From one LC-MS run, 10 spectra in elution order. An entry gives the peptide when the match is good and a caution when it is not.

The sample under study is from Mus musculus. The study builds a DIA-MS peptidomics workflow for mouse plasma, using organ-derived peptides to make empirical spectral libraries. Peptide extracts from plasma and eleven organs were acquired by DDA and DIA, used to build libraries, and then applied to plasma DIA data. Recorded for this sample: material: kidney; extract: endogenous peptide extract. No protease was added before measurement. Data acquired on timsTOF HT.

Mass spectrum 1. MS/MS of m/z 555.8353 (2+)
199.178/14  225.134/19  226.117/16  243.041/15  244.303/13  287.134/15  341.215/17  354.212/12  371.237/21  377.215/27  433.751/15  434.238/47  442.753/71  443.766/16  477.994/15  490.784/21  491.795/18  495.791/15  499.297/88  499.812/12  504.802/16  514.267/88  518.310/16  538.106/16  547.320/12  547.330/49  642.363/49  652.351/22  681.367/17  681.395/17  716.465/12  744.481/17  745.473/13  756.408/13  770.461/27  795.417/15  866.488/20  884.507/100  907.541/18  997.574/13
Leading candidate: LLNKKFYGK [0.99]
Intensity explained: 60%
Fragment annotation:
y4	514.267
y5	642.363
y6	770.461
y7	884.507
y7++	442.753
y8	997.574
y8++	499.297
b3	341.215
b6	744.481
b7	907.541
y6-NH3++	377.215
y7-NH3++	434.238
y8-NH3++	490.784
a2	199.178
precursor-NH3++	547.320
internal NKKF	518.310

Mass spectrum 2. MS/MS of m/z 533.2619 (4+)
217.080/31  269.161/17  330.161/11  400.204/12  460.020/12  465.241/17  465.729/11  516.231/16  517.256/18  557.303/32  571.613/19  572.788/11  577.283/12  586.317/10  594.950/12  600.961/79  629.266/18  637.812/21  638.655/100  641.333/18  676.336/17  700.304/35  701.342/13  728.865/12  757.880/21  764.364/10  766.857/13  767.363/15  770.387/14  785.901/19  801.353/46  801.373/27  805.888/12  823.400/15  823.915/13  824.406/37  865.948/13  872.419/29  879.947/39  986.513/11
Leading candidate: SELANARDESKKTANDMIH [0.99]
Intensity explained: 43% | Taxon: Mus musculus
Fragment annotation:
y2	269.161
y3	400.204
y5	629.266
y6	700.304
y7	801.353
y10++	572.788
y15+++	577.283
y16+++	600.961
y17+++	638.655
b2	217.080
b3	330.161
y13-NH3++	764.364

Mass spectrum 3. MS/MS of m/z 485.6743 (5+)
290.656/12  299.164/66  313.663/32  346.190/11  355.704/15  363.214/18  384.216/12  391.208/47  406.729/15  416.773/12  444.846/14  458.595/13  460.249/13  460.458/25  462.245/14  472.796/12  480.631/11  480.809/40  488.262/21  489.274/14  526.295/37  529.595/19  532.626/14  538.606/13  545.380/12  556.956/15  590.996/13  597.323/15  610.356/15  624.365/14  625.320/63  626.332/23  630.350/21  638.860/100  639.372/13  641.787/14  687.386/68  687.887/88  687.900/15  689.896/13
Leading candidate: ARYPHLGQKPGGSDFLRKRLQ [0.90]
Intensity explained: 56% | Taxon: Mus musculus
Fragment annotation:
y7++	480.809
y10++	610.356
y11++	638.860
y12++	687.386
y12+++	458.595
b3	391.208
b4	488.262
b5	625.320
b8++	462.245
b9++	526.295
y11-NH3++	630.350
a3	363.214
a5	597.323
y12++ 13C	687.887

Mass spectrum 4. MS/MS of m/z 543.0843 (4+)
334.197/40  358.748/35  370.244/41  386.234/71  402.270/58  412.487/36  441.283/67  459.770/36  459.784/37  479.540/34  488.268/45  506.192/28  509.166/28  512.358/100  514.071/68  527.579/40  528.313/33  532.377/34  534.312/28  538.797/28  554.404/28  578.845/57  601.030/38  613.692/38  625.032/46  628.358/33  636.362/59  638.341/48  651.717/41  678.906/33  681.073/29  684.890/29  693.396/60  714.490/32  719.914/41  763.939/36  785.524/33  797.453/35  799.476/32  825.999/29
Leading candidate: KAVAASKERSGVSLAALKKALA [0.90]
Intensity explained: 28%
Fragment annotation:
y4	402.270
y7	714.490
y8	785.524
y21+++	681.073
b4	370.244
b5	441.283
b6	528.313
b13++	636.362
b16++	763.939
b11-H2O++	534.312
b15-NH3++	719.914

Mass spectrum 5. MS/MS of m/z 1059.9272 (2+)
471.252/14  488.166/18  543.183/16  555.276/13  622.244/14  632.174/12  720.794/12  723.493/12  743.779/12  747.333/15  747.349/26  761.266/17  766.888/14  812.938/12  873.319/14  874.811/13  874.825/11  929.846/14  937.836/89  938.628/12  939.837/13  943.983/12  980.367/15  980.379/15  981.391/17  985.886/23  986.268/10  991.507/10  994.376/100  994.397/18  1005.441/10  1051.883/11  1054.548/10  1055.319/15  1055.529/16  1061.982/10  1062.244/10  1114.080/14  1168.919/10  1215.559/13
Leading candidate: GGEEDPREDEEEEEDELL [0.90]
Intensity explained: 44% | Taxon: Mus musculus
Fragment annotation:
y6	747.333
y8	1005.441
b5	488.166
b11++	622.244
b15++	873.319
b16++	937.836
b17++	994.376
y4-H2O	471.252
y16-NH3++	994.397
b17-NH3++	985.886

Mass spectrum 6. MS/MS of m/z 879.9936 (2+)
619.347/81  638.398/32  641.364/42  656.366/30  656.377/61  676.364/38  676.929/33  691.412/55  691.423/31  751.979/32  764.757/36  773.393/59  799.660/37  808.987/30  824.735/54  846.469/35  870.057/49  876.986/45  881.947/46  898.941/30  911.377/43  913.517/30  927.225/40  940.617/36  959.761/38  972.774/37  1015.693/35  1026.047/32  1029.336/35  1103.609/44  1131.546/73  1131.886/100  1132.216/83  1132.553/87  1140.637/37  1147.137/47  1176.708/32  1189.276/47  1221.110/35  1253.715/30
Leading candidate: DVYKIGGIGTVPVGRVE [0.90]
Intensity explained: 25%
Fragment annotation:
y6	656.377
y9	913.517
y12	1140.637
y13	1253.715
y14++	691.412
b5	619.347
b6	676.364
b8	846.469
b11	1103.609
b13-H2O++	641.364

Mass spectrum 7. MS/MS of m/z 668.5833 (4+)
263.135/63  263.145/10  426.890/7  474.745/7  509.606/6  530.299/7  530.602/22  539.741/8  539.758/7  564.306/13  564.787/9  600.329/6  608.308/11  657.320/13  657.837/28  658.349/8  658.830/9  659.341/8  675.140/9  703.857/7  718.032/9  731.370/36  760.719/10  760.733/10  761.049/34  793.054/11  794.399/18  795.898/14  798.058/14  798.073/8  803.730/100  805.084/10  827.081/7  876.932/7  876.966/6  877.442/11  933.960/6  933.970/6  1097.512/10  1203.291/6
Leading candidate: SKGYSKKDFSSVFQYLREEEPF [0.90]
Intensity explained: 51% | Taxon: Mus musculus
Fragment annotation:
y2	263.135
b10++	564.787
b11++	608.308
b12++	657.837
b13++	731.370
b14+++	530.602
b15++	876.932
b19+++	760.719
b20+++	803.730
b8-NH3	877.442

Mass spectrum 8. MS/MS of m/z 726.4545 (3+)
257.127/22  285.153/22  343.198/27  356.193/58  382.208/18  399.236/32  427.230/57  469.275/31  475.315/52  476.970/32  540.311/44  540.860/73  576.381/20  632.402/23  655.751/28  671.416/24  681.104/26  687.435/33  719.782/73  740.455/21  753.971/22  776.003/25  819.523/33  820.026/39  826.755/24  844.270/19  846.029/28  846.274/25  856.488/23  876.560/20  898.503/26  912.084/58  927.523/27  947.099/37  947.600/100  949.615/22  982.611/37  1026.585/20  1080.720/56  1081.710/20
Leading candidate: GGVAAAISKTAVAPIERVKLLL [0.90]
Intensity explained: 46% | Taxon: Mus musculus
Fragment annotation:
y9	1080.720
y9++	540.860
y10++	576.381
y14++	776.003
y15++	819.523
y18++	947.099
y19++	982.611
b4	285.153
b5	356.193
b6	427.230
b7	540.311
b10	856.488
b11	927.523
b12	1026.585
a6	399.236
internal AAIS	343.198
y15++ 13C	820.026

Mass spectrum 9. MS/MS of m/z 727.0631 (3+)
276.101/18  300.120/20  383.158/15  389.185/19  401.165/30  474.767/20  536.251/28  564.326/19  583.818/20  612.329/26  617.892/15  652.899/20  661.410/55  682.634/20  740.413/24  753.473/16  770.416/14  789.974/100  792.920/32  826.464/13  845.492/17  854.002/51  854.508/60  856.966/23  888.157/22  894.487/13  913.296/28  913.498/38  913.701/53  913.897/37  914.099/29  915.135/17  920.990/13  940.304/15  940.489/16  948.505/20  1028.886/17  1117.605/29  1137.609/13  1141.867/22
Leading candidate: PSDTIENVKAKIQDKEGIPP [0.60]
Fragment annotation:
b3	300.120
b4	401.165
b14++	770.416
b4-H2O	383.158

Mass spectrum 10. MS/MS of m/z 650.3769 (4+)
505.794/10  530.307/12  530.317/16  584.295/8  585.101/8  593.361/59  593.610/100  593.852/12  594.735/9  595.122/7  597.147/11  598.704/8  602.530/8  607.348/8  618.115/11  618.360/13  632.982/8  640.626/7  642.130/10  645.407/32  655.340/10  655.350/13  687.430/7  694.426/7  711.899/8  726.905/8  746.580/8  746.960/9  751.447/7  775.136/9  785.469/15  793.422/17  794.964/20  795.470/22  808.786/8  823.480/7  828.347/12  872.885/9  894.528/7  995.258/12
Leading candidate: [+42.0106]-ADTGLRRVVPSDLYPLVLRFLR [0.60]
Fragment annotation:
y10++	645.407
y13++	794.964
y13+++	530.307
y20++++	593.361
b9++	505.794
b12++	655.350
b13++	711.899
b14++	793.422
b21+++	808.786
y5-NH3	687.430
y20++++ 13C	593.610
y13++ 13C	795.470